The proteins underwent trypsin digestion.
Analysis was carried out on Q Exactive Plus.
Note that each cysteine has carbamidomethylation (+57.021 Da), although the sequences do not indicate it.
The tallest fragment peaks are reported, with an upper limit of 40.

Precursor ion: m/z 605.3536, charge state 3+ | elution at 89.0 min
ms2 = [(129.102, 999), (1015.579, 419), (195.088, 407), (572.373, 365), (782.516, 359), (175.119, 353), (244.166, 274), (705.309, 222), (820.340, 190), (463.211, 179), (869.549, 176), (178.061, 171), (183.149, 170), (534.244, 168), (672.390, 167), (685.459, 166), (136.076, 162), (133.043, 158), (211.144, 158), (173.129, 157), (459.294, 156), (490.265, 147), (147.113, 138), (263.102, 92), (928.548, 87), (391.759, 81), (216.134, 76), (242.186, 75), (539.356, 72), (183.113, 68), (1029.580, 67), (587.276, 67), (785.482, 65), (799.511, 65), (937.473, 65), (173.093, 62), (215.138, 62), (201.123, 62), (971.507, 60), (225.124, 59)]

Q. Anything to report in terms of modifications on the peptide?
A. None to report.

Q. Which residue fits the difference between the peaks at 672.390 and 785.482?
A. A residue mass of 113.084, that of leucine or isoleucine (L/I), matches the observed gap of 113.092.

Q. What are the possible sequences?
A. IKELTSICSPIISKPK
Match probability: 99%

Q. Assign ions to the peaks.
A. {"y_1": 147.113, "y_2": 244.166, "y_4": 459.294, "y_5": 572.373, "y_6": 685.459, "y_7": 782.516, "y_7 2+": 391.759, "y_8": 869.549, "y_9": 1029.580, "b_2": 242.186, "b_6": 672.390, "b_7": 785.482, "y_1-H2O": 129.102, "PIISK internal": 539.356, "imm C(cam)": 133.043}